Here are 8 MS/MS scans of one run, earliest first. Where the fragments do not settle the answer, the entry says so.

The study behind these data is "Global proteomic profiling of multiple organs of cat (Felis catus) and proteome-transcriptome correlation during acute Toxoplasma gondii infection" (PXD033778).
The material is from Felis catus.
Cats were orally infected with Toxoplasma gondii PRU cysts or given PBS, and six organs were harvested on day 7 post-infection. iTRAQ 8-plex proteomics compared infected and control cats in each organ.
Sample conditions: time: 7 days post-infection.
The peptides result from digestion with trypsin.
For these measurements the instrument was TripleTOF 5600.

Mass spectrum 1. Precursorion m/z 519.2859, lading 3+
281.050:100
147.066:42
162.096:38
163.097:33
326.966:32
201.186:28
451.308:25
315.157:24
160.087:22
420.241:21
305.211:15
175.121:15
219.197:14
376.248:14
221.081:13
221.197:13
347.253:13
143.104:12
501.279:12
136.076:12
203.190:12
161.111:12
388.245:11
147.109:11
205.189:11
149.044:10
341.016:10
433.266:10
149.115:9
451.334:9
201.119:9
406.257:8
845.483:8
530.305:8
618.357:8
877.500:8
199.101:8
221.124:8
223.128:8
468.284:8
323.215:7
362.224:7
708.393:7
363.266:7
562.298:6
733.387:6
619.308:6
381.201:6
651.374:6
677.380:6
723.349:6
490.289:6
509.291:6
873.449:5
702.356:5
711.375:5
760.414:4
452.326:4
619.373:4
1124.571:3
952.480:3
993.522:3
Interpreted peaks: none made
Top hit: no reliable match
Measured neutral mass: 1554.836 Da

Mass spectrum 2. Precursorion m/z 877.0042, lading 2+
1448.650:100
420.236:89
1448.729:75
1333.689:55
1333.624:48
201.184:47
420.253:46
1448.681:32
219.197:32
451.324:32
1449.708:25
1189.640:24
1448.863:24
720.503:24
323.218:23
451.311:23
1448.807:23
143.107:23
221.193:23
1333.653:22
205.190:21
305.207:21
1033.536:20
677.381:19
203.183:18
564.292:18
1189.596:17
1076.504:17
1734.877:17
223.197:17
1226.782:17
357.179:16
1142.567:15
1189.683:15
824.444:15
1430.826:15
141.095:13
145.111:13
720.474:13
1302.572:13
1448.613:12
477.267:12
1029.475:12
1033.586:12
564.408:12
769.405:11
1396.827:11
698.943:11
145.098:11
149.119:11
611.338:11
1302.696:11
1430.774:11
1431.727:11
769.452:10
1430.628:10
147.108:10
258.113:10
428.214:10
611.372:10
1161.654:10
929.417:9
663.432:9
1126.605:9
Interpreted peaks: none made
Top hit: none found
Measured neutral mass: 1751.994 Da

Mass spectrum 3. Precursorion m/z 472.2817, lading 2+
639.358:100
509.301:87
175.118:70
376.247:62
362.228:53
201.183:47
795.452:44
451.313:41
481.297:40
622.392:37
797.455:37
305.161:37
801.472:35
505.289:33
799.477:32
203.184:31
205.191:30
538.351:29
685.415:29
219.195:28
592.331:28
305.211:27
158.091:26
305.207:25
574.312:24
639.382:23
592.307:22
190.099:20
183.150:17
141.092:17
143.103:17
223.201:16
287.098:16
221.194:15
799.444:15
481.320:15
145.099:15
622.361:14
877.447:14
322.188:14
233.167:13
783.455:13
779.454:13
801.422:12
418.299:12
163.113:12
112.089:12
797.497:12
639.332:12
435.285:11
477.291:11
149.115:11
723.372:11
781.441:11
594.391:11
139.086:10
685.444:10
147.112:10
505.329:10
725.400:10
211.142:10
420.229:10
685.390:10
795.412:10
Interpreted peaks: none made
Top hit: none found
Measured neutral mass: 942.549 Da

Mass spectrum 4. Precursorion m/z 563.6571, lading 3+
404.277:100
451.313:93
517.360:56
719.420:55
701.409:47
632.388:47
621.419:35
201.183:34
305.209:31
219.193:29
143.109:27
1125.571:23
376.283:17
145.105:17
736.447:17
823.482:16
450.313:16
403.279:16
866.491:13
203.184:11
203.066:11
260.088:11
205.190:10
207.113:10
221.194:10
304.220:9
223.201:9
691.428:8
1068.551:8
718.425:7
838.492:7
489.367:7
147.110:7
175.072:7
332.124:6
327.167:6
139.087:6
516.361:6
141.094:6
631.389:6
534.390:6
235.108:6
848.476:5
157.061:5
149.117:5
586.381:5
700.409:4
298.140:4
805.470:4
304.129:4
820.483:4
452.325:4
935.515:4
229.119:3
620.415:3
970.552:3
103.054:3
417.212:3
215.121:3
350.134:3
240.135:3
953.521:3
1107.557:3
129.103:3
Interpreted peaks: none made
Top hit: unassigned
Measured neutral mass: 1687.949 Da

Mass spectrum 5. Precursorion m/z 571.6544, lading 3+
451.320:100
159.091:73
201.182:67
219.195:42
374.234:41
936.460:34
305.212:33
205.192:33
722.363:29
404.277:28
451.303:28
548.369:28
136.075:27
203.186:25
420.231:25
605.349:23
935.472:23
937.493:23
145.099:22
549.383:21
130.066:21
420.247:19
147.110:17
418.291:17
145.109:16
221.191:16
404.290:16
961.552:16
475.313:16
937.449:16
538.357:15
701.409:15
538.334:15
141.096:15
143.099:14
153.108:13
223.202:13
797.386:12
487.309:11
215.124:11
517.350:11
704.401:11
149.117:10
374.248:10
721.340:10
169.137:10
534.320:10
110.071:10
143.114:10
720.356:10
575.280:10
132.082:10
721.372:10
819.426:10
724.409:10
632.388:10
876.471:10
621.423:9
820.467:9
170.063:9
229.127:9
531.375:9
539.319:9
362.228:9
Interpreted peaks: none made
Top hit: no reliable match
Measured neutral mass: 1711.941 Da

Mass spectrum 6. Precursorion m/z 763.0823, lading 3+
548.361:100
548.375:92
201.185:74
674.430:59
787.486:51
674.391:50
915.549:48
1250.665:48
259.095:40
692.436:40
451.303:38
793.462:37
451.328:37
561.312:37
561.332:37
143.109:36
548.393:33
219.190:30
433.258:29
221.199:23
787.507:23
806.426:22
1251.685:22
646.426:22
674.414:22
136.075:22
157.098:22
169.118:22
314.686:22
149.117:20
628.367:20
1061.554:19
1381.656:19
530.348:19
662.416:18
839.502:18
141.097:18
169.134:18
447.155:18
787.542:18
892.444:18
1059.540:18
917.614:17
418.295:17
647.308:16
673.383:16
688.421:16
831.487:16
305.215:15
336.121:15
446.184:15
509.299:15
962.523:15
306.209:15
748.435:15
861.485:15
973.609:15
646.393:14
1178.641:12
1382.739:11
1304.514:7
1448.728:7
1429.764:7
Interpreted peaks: {"y2 +PK[+304.2054]": 548.375, "y3 +N": 662.416, "y4 +M": 793.462, "b2 +[+304.2054]-QQ": 561.332, "b3 +L": 674.414, "b4 +L": 787.507, "b5 +Q": 915.549, "b8 +GYD": 1250.665, "a3": 646.426, "int GYD": 336.121, "Imm-Y": 136.075, "intact tag": 305.215}
Top hit: [+304.2054]-QQLLQGYDMLMNPK[+304.2054]
Chance of being right: 95%
Matched intensity: 24%
Measured neutral mass: 2286.225 Da
Order not shown by the fragments: Q1-Q2, G6-D8, M9-L10, P13-K14

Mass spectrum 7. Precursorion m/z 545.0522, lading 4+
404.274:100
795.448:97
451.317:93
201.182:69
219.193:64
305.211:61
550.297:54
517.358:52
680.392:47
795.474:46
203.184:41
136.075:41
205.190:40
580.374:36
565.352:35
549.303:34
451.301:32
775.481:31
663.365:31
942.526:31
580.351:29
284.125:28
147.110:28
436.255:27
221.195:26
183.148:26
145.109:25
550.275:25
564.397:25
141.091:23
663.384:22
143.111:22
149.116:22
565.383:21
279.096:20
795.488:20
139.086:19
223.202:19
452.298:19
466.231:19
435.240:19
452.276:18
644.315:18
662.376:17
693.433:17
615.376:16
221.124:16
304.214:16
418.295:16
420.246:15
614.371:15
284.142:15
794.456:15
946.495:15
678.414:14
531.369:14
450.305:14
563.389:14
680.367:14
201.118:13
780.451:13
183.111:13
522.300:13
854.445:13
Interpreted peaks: none made
Top hit: unassigned
Measured neutral mass: 2176.180 Da

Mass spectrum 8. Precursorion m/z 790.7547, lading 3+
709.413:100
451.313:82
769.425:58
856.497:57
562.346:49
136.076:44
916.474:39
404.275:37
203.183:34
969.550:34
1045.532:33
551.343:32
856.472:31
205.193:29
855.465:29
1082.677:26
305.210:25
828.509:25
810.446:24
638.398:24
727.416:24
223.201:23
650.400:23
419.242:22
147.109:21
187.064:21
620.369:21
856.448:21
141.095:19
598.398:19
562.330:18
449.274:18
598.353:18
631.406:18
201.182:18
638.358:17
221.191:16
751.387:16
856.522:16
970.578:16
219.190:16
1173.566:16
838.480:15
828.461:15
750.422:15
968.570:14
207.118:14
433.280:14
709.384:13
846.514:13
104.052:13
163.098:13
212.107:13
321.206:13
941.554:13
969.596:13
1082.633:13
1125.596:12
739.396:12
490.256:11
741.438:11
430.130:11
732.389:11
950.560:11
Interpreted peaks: {"y1 +K[+304.2054]": 451.313, "y4 +C[+57.0215]AQ": 810.446, "b2 +[+304.2054]-GS": 449.274, "b3 +L": 562.346, "b4 +F": 709.413, "b5 +F": 856.497, "b7 +LL": 1082.677, "b5-H2O": 838.480, "Imm-Y": 136.076}
Top hit: [+304.2054]-GSLFFLLYGEEC[+57.0215]AQK[+304.2054]
Chance of being right: 50%
Measured neutral mass: 2369.242 Da